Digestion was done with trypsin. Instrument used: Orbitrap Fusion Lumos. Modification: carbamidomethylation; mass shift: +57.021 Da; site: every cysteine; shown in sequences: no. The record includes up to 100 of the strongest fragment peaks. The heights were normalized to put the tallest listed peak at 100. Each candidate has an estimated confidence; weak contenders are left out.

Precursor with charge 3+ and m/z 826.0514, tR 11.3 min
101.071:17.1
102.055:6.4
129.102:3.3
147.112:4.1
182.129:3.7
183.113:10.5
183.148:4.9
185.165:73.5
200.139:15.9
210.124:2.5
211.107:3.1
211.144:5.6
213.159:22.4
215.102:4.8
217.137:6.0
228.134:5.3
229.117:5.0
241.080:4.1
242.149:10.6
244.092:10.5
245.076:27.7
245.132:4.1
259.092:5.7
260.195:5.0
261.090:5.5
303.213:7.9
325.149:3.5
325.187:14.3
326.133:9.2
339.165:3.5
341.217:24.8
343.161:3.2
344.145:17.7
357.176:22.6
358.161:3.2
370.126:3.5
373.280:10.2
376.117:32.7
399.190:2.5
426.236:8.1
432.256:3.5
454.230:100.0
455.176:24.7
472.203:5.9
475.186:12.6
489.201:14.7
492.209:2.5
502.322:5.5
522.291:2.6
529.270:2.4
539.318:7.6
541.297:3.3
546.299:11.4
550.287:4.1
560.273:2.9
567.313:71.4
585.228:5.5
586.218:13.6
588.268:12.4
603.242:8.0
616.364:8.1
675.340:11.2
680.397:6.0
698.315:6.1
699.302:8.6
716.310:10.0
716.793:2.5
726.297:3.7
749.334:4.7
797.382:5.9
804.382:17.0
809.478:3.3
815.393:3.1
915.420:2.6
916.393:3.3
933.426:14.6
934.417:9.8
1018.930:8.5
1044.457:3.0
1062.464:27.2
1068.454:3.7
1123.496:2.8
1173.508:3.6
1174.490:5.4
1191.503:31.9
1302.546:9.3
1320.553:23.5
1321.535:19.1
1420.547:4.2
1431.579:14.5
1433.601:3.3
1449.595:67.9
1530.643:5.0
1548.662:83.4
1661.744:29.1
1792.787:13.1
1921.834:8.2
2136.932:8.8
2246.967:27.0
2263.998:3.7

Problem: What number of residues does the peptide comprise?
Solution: 20 residues in total.

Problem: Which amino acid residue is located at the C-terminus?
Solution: Lysine (K)

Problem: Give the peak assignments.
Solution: {"y1": 147.112, "y2": 303.213, "y3": 432.256, "y4": 546.299, "y5": 675.340, "y6": 804.382, "y7": 933.426, "y8": 1062.464, "y9": 1191.503, "y10": 1320.553, "y11": 1449.595, "y12": 1548.662, "y13": 1661.744, "y14": 1792.787, "y15": 1921.834, "y16++": 1018.930, "y18": 2263.998, "b2": 213.159, "b3": 341.217, "b7": 815.393, "y1-H2O": 129.102, "y4-NH3": 529.270, "y7-H2O": 915.420, "y7-NH3": 916.393, "y8-H2O": 1044.457, "y9-H2O": 1173.508, "y9-NH3": 1174.490, "y10-H2O": 1302.546, "y11-H2O": 1431.579, "y11-NH3++": 716.793, "y12-H2O": 1530.643, "y18-NH3": 2246.967, "y18-H2O++": 1123.496, "b7-H2O": 797.382, "a2": 185.165, "QV-CO internal": 200.139, "VE-H2O internal": 211.107, "VD internal": 215.102, "MI-CO internal": 217.137, "QV internal": 228.134, "VE internal": 229.117, "EE-H2O internal": 241.080, "IQ internal": 242.149, "EN internal": 244.092, "DE internal": 245.076, "MI internal": 245.132, "EE internal": 259.092, "EM internal": 261.090, "VDE-H2O internal": 326.133, "QVD internal": 343.161, "VDE internal": 344.145, "VEE internal": 358.161, "DEM internal": 376.117, "QVDE internal": 472.203, "VDEM internal": 475.186, "DEMI internal": 489.201, "Q immonium": 101.071, "E immonium": 102.055}

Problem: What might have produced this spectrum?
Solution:
1. VIQVDEMIVEEEEEEENERK - high, 99%

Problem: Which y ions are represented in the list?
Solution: y1, y2, y3, y4, y5, y6, y7, y8, y9, y10, y11, y12, y13, y14, y15, y16 and y18.